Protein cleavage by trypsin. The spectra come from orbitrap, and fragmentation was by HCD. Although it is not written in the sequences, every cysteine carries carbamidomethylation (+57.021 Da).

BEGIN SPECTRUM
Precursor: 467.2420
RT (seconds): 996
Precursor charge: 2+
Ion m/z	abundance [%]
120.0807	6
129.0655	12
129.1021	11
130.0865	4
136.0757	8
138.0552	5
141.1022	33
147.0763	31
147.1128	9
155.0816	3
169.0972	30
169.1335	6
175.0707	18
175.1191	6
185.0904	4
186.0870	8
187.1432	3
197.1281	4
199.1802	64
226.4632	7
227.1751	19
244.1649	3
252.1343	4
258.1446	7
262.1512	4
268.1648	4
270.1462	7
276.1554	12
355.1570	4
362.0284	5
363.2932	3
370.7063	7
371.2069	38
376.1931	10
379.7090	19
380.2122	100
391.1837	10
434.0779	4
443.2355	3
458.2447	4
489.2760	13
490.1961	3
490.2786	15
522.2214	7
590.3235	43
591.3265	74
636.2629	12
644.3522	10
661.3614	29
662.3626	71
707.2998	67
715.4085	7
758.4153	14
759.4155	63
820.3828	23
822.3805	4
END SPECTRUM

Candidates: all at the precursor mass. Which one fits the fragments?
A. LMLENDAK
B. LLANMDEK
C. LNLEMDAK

Candidate B.

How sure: 0.90
Assignments: y6 (707.2998), a2 (199.1802), y7 (820.3828), b2 (227.1751), y2 (276.1554), y5 (636.2629), y1-H2O (129.1021), y3 (391.1837), y1 (147.1128), y2-H2O (258.1446), y4 (522.2214), y1-NH3 (130.0865)